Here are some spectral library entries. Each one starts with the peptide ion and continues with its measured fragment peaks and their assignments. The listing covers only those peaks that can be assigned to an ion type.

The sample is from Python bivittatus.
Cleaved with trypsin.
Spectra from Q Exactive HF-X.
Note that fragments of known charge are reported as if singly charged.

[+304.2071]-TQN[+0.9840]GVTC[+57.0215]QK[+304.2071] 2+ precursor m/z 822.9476
- m/z 305.21 (I=0.072) <tag ion>
- m/z 378.27 (I=0.013) <a1>
- m/z 406.26 (I=0.080) <b1>
- m/z 451.32 (I=0.105) <y1>
- m/z 534.32 (I=0.037) <b2>
- m/z 562.35 (I=0.011) <y2-NH3>
- m/z 579.38 (I=0.050) <y2>
- m/z 649.35 (I=0.217) <b3>
- m/z 706.37 (I=0.059) <b4>
- m/z 739.41 (I=0.098) <y3>
- m/z 840.46 (I=0.146) <y4>
- m/z 888.47 (I=0.016) <b6-H2O>
- m/z 906.48 (I=0.057) <b6>
- m/z 939.52 (I=0.019) <y5>
- m/z 996.55 (I=0.223) <y6>
- m/z 1038.52 (I=0.013) <a7>
- m/z 1066.52 (I=0.028) <b7>
- m/z 1111.58 (I=0.063) <y7>
- m/z 1194.57 (I=0.056) <b8>
- m/z 1222.61 (I=0.021) <y8-NH3>
- m/z 1239.63 (I=0.036) <y8>
- m/z 1644.89 (I=1.000) <p>
Confidence: 99%

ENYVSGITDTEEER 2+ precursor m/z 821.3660
- m/z 136.08 (I=0.476) <immonium Y>
- m/z 158.09 (I=0.019) <y1-NH3>
- m/z 175.12 (I=0.142) <y1>
- m/z 187.11 (I=0.026) <VS internal>
- m/z 199.07 (I=0.046) <TD-H2O internal>
- m/z 216.10 (I=0.033) <a2>
- m/z 217.08 (I=0.014) <TD internal>
- m/z 226.08 (I=0.233) <b2-H2O>
- m/z 227.07 (I=0.028) <b2-NH3>
- m/z 235.14 (I=0.078) <YV-CO internal>
- m/z 244.09 (I=0.541) <b2>
- m/z 250.12 (I=0.029) <NY-CO internal>
- m/z 263.14 (I=0.024) <YV internal>
- m/z 278.11 (I=0.023) <NY internal>
- m/z 287.13 (I=0.013) <y2-NH3>
- m/z 304.16 (I=0.107) <y2>
- m/z 332.16 (I=0.016) <YVS-H2O internal>
- m/z 350.17 (I=0.020) <YVS internal>
- m/z 377.18 (I=0.013) <NYV internal>
- m/z 379.16 (I=0.026) <a3>
- m/z 389.15 (I=0.198) <b3-H2O>
- m/z 390.13 (I=0.021) <b3-NH3>
- m/z 407.16 (I=0.226) <b3>
- m/z 433.20 (I=0.058) <y3>
- m/z 488.21 (I=0.034) <b4-H2O>
- m/z 562.25 (I=0.024) <y4>
- m/z 646.27 (I=0.012) <y5-NH3>
- m/z 663.29 (I=0.304) <y5>
- m/z 778.32 (I=0.085) <y6>
- m/z 861.36 (I=0.014) <y7-H2O>
- m/z 862.35 (I=0.012) <y7-NH3>
- m/z 879.37 (I=0.356) <y7>
- m/z 992.45 (I=0.090) <y8>
- m/z 1031.46 (I=0.021) <y9-H2O>
- m/z 1049.47 (I=0.378) <y9>
- m/z 1118.49 (I=0.078) <y10-H2O>
- m/z 1136.51 (I=1.000) <y10>
- m/z 1217.56 (I=0.023) <y11-H2O>
- m/z 1235.58 (I=0.264) <y11>
- m/z 1398.64 (I=0.070) <y12>
Confidence: 99%

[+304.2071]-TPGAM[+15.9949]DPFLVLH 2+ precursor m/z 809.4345
- m/z 110.07 (I=0.313) <immonium H>
- m/z 120.08 (I=0.036) <immonium F>
- m/z 156.08 (I=1.000) <y1>
- m/z 185.09 (I=0.015) <DP-CO internal>
- m/z 185.16 (I=0.021) <LV-CO internal>
- m/z 213.09 (I=0.014) <DP internal>
- m/z 213.16 (I=0.021) <LV internal>
- m/z 217.13 (I=0.206) <PF-CO internal>
- m/z 226.12 (I=0.012) <PGA internal>
- m/z 245.13 (I=0.118) <PF internal>
- m/z 251.15 (I=0.093) <y2-H2O>
- m/z 263.07 (I=0.032) <M[+15.9949]D internal>
- m/z 269.16 (I=0.371) <y2>
- m/z 305.21 (I=0.051) <tag ion>
- m/z 358.21 (I=0.160) <PFL internal>
- m/z 360.16 (I=0.034) <DPF internal>
- m/z 368.23 (I=0.087) <y3>
- m/z 373.15 (I=0.040) <PGAM[+15.9949] internal>
- m/z 378.27 (I=0.067) <a1>
- m/z 406.26 (I=0.567) <b1>
- m/z 457.28 (I=0.093) <PFLV internal>
- m/z 473.24 (I=0.015) <DPFL internal>
- m/z 481.31 (I=0.029) <y4>
- m/z 488.18 (I=0.202) <PGAM[+15.9949]D internal>
- m/z 560.34 (I=0.054) <b3>
- m/z 570.37 (I=0.042) <PFLVL internal>
- m/z 603.38 (I=0.028) <a4>
- m/z 631.37 (I=0.181) <b4>
- m/z 714.41 (I=0.038) <b5-CH4SO>
- m/z 725.44 (I=0.130) <y6>
- m/z 778.41 (I=0.175) <b5>
- m/z 829.44 (I=0.371) <b6-CH4SO>
- m/z 875.43 (I=0.072) <b6-H2O>
- m/z 893.44 (I=0.556) <b6>
- m/z 926.49 (I=0.152) <b7-CH4SO>
- m/z 972.48 (I=0.012) <b7-H2O>
- m/z 990.49 (I=0.284) <b7>
- m/z 1073.56 (I=0.115) <b8-CH4SO>
- m/z 1109.56 (I=0.037) <a8>
- m/z 1119.55 (I=0.019) <b8-H2O>
- m/z 1137.56 (I=0.126) <b8>
- m/z 1148.61 (I=0.035) <y11-CH4SO>
- m/z 1186.64 (I=0.078) <b9-CH4SO>
- m/z 1212.61 (I=0.022) <y11>
- m/z 1222.65 (I=0.022) <a9>
- m/z 1250.64 (I=0.057) <b9>
- m/z 1285.71 (I=0.046) <b10-CH4SO>
- m/z 1349.71 (I=0.032) <b10>
- m/z 1398.80 (I=0.011) <b11-CH4SO>
- m/z 1617.87 (I=0.015) <p>
Confidence: 99%

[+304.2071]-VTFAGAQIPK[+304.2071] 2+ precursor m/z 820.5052
- m/z 120.08 (I=0.017) <immonium F>
- m/z 200.10 (I=0.014) <AQ internal>
- m/z 257.12 (I=0.016) <GAQ internal>
- m/z 305.21 (I=0.115) <tag ion>
- m/z 328.16 (I=0.015) <AGAQ internal>
- m/z 376.29 (I=0.107) <a1>
- m/z 404.28 (I=0.271) <b1>
- m/z 451.32 (I=0.098) <y1>
- m/z 487.32 (I=0.012) <b2-H2O>
- m/z 505.33 (I=0.130) <b2>
- m/z 548.37 (I=1.000) <y2>
- m/z 624.40 (I=0.029) <a3>
- m/z 634.39 (I=0.038) <b3-H2O>
- m/z 652.40 (I=0.115) <b3>
- m/z 661.46 (I=0.096) <y3>
- m/z 695.44 (I=0.021) <a4>
- m/z 723.44 (I=0.141) <b4>
- m/z 772.49 (I=0.018) <y4-NH3>
- m/z 780.46 (I=0.101) <b5>
- m/z 789.51 (I=0.026) <y4>
- m/z 823.50 (I=0.028) <a6>
- m/z 851.49 (I=0.177) <b6>
- m/z 860.55 (I=0.027) <y5>
- m/z 917.57 (I=0.049) <y6>
- m/z 951.56 (I=0.051) <a7>
- m/z 979.55 (I=0.429) <b7>
- m/z 988.61 (I=0.037) <y7>
- m/z 1064.64 (I=0.034) <a8>
- m/z 1092.64 (I=0.273) <b8>
- m/z 1135.68 (I=0.026) <y8>
- m/z 1236.73 (I=0.051) <y9>
- m/z 1640.00 (I=0.395) <p>
Confidence: 99%

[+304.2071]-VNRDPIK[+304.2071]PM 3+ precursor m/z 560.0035
- m/z 112.09 (I=0.019) <immonium R-NH3>
- m/z 247.11 (I=0.394) <y2>
- m/z 305.21 (I=0.214) <tag ion>
- m/z 337.72 (I=0.018) <b3(2+)>
- m/z 376.29 (I=0.020) <a1>
- m/z 386.72 (I=0.031) <b4-NH3(2+)>
- m/z 404.28 (I=0.095) <b1>
- m/z 500.30 (I=0.034) <b6(2+)>
- m/z 518.33 (I=0.038) <b2>
- m/z 657.40 (I=0.024) <b3-NH3>
- m/z 679.41 (I=0.098) <y3>
- m/z 772.43 (I=0.237) <b4-NH3>
- m/z 789.45 (I=0.668) <b4>
- m/z 889.55 (I=0.141) <y5>
- m/z 971.60 (I=0.182) <a6>
- m/z 982.57 (I=0.054) <b6-NH3>
- m/z 999.59 (I=0.105) <b6>
- m/z 1414.86 (I=0.068) <b7-NH3>
- m/z 1431.89 (I=0.040) <b7>
- m/z 1678.00 (I=1.000) <p>
Confidence: 99%